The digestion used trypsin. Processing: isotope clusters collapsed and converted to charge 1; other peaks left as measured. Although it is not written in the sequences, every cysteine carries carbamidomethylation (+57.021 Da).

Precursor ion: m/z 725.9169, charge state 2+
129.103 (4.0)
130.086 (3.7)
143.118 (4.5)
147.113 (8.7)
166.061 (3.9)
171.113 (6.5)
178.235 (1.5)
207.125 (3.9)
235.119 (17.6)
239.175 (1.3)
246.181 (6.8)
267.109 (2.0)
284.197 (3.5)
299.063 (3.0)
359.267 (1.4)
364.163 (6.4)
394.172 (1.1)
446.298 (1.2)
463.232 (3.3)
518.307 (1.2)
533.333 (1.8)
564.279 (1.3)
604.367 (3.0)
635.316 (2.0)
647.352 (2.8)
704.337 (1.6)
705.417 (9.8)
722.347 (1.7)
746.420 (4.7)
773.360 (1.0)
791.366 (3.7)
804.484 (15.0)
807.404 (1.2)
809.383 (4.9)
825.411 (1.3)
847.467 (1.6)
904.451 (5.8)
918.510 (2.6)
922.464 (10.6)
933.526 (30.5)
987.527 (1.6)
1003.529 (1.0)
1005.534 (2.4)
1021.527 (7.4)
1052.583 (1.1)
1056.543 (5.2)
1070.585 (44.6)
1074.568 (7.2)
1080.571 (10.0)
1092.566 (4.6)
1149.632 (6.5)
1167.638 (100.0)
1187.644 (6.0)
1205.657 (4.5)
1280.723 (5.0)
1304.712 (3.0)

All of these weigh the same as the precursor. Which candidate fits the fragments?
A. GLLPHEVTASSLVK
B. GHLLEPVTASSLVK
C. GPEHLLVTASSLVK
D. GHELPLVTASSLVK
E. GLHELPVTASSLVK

Choose A, GLLPHEVTASSLVK. The b and y ion matches total 23 for A, 16 for B, 16 for C, 16 for D and 18 for E.

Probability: 0.99
Fragment annotation: y1-H2O = 129.103, y1-NH3 = 130.086, a2 = 143.118, y1 = 147.113, b2 = 171.113, int. PH-CO = 207.125, int. PH = 235.119, y2 = 246.181, int. HE = 267.109, b3 = 284.197, y3 = 359.267, int. PHE = 364.163, y4 = 446.298, int. PHEV = 463.232, b5 = 518.307, y5 = 533.333, int. PHEVT = 564.279, y6 = 604.367, int. PHEVTA = 635.316, b6 = 647.352, y7 = 705.417, b7 = 746.420, y8 = 804.484, b8 = 847.467, b9 = 918.510, y9 = 933.526, b10-H2O = 987.527, b10 = 1005.534, y10-H2O = 1052.583, y10 = 1070.585, b11-H2O = 1074.568, b11 = 1092.566, y11-H2O = 1149.632, y11 = 1167.638, b12-H2O = 1187.644, b12 = 1205.657, y12 = 1280.723, b13 = 1304.712